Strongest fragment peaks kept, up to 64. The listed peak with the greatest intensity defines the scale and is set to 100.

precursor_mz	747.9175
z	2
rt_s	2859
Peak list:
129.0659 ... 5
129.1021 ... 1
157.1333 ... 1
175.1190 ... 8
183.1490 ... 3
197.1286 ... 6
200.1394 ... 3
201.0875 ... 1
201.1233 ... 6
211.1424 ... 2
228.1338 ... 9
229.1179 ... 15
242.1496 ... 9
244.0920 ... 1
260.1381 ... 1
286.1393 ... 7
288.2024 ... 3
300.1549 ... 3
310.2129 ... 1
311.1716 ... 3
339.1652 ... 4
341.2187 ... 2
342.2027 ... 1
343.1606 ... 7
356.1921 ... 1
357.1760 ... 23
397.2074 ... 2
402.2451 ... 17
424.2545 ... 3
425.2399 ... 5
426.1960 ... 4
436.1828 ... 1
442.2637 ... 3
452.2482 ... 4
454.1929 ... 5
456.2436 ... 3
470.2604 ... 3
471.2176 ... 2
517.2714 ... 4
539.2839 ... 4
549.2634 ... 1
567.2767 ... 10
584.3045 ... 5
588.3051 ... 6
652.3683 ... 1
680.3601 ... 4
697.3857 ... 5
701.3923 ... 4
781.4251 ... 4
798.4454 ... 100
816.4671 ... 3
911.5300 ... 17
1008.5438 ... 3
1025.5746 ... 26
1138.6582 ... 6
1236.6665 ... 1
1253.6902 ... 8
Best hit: GAIDLNLPLADNLR 99%
Explained intensity: 87%; Precursor neutral mass: 1493.820 Da; Residues the ladder does not order: G1-A2
Explained peaks: 798.4454 y7; 1025.5746 y9; 357.1760 b4; 911.5300 y8; 402.2451 y3; 229.1179 int ID; 567.2767 b6-NH3; 228.1338 int LN; 242.1496 b3; 1253.6902 y11; 175.1190 y1; 343.1606 int DLN; 201.1233 int ID-CO; 1138.6582 y10; 588.3051 y5; 697.3857 b7; 584.3045 b6; 129.0659 b2; 517.2714 y4; 781.4251 y7-NH3; 452.2482 b5-H2O; 701.3923 y6; 680.3601 b7-NH3; 339.1652 b4-H2O; 442.2637 a5; 300.1549 int AID; 456.2436 int IDLN; 1008.5438 y9-NH3; 183.1490 int LP-CO; 200.1394 int LN-CO; 470.2604 b5; 288.2024 y2; 397.2074 int PLAD; 341.2187 int LNL; 211.1424 int LP; 1236.6665 y11-NH3; 342.2027 int IDL

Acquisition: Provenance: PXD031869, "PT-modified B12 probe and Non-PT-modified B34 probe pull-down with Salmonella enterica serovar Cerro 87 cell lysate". Sample: Salmonella enterica subsp. enterica serovar Cerro. Streptavidin bead pull-down with biotinylated DNA probes, SDS-PAGE, in-gel trypsin digestion, Strata X desalting, nano-LC C18 (44 min gradient), Q Exactive HCD MS/MS, Mascot search. The sample: strain: Cerro 87; material: cell lysate pull-down; medium: LB; treatment: PT-modified DNA probe B12 pull-down. The peptides come from proteins digested with trypsin. The instrument was Q Exactive.